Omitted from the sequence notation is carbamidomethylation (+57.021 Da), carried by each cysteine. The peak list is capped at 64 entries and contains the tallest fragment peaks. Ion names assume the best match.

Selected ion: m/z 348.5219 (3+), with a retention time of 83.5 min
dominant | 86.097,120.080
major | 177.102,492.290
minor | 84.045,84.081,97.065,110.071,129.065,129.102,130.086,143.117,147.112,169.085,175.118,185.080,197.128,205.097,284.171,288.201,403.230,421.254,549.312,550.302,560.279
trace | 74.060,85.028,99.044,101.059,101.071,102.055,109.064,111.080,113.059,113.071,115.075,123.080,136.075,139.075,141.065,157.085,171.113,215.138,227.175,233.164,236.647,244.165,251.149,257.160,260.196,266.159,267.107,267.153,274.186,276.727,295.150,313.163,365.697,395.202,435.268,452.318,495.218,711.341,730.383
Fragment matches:
147.112,y_1
74.060,y_1++
284.171,y_2
560.279,y_4
730.383,y_6
365.697,y_6++
129.102,y_1-H2O
130.086,y_1-NH3
266.159,y_2-H2O
395.202,y_3-H2O
102.055,a_1
215.138,a_2
101.071,int AG-CO
129.065,int AG
143.117,int GL-CO
171.113,int GL
267.107,int EH
84.045,imm. E-H2O
84.081,imm. K-NH3
86.097,imm. L/I
110.071,imm. H
120.080,imm. F
Leading candidate: ELAGLFEHK, 0.98
Chemical formula: C48H74N12O14; Calculated mass: 1042.5447 Da; Mass error: -0.8 ppm; Cleavages seen: 4 of 8; Source protein: 480-kDa ankyrinG (Ank3, W6PPR4); Position in protein: 2279-2287; Measured neutral mass: 1042.544 Da

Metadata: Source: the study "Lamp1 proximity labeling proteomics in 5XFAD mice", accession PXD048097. The sample under study is from Mus musculus. Recorded for this sample: treatment: proximity labeling with Lamp1 bait. Digest: trypsin. The mass spectrometer used was Q Exactive, with HCD as the fragmentation method.